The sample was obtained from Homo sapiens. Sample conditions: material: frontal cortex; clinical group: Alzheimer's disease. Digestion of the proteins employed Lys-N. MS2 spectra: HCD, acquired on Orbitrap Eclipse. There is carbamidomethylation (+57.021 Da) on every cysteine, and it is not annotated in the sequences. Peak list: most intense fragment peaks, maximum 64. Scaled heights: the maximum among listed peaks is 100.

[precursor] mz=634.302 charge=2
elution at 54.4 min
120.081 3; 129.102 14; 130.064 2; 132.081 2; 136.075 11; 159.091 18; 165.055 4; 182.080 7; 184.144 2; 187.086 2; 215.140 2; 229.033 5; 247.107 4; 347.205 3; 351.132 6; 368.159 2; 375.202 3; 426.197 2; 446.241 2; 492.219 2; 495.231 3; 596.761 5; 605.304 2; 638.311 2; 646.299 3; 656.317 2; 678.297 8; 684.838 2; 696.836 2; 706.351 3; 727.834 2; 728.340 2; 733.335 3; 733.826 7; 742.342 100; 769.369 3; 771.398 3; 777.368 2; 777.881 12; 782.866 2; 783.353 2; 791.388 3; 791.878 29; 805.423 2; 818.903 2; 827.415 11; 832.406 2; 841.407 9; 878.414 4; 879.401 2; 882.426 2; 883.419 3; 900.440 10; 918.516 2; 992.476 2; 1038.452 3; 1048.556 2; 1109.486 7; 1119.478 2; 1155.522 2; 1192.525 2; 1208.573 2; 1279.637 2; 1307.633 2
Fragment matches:
159.09  imm(W)
136.08  imm(Y)
900.44  b8
182.08  y1
883.42  b8-17
771.40  b7
368.16  y2
882.43  b8-18
Peptide: KNLQSAEEWY [90%]
Modifications: none
Matched intensity: 15%
Cleavages seen: 3 of 9
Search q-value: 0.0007
From protein: Alpha-internexin (INA, Q16352)
Residues: 278-287
Taxon: Homo sapiens
Measured neutral mass: 1266.589 Da
Residues the ladder does not order: K1-E7